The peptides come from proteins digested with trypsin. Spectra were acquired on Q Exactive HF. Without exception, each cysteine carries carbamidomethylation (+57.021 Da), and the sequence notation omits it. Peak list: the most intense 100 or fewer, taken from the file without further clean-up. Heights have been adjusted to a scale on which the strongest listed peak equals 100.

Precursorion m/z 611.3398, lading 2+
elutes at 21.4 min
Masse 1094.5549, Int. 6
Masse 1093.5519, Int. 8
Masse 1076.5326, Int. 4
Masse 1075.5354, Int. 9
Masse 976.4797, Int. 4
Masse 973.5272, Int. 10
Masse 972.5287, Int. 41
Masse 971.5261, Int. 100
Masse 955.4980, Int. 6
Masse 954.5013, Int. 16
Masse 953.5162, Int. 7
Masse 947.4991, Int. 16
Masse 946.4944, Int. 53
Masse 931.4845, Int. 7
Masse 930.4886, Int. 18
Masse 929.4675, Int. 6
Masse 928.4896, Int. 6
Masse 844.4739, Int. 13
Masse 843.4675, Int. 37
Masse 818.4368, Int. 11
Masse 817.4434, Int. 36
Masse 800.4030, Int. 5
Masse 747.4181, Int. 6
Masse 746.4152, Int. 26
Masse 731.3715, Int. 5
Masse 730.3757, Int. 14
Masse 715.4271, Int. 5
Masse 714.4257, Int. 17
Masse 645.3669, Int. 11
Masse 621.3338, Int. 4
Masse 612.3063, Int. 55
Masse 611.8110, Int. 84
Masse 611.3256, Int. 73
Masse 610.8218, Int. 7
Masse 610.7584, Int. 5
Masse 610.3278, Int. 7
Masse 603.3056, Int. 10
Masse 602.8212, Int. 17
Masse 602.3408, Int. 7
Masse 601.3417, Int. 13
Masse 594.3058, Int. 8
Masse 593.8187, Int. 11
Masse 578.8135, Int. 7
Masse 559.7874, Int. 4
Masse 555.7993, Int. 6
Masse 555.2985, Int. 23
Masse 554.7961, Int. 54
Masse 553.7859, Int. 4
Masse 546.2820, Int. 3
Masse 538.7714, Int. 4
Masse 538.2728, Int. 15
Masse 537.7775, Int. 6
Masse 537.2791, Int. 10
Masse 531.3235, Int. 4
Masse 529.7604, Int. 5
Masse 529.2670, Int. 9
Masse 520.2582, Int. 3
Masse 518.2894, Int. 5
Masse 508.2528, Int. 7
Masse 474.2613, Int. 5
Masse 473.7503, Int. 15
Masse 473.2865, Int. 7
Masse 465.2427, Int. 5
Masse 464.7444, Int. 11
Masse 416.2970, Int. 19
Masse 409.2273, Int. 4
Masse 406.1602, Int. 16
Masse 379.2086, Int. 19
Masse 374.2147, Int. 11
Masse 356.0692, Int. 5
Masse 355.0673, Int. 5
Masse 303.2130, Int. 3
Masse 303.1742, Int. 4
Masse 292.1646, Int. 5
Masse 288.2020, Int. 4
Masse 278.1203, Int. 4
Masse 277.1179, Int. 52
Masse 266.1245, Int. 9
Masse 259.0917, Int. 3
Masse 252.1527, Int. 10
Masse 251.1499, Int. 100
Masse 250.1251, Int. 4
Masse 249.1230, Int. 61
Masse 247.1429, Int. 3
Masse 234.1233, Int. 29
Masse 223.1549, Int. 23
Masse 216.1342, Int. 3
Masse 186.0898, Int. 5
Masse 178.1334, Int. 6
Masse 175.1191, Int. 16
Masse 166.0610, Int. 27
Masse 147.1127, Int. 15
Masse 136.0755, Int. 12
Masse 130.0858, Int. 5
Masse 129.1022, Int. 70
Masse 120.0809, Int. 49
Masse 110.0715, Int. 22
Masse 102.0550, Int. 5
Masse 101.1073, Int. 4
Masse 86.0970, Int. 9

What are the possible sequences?
LHQELQVAQR
Chance of being right: 99%

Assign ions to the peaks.
175.1191: y1
303.1742: y2
374.2147: y3
473.2865: y4
601.3417: y5
714.4257: y6
843.4675: y7
971.5261: y8
554.7961: y9^2
251.1499: b2
379.2086: b3
508.2528: b4
621.3338: b5
953.5162: y8-H2O
954.5013: y8-NH3
546.2820: y9-NH3^2
223.1549: a2
602.8212: prec-NH3^2
86.0970: Imm-L/I
102.0550: Imm-E
110.0715: Imm-H
252.1527: b2 isotope
555.2985: y9^2 isotope
555.7993: y9^2 2nd isotope
602.3408: y5 isotope
715.4271: y6 isotope
844.4739: y7 isotope
955.4980: y8-NH3 isotope
972.5287: y8 isotope
973.5272: y8 2nd isotope
Likely co-fragmented peptide: FEEATNDLRK, charge 2, m/z 611.81; its peaks: y1 147.1127, b2 277.1179, y2 303.2130, b3 406.1602, y3 416.2970, y4 531.3235, y5 645.3669, y6 746.4152, y8 946.4944, y9 1075.5354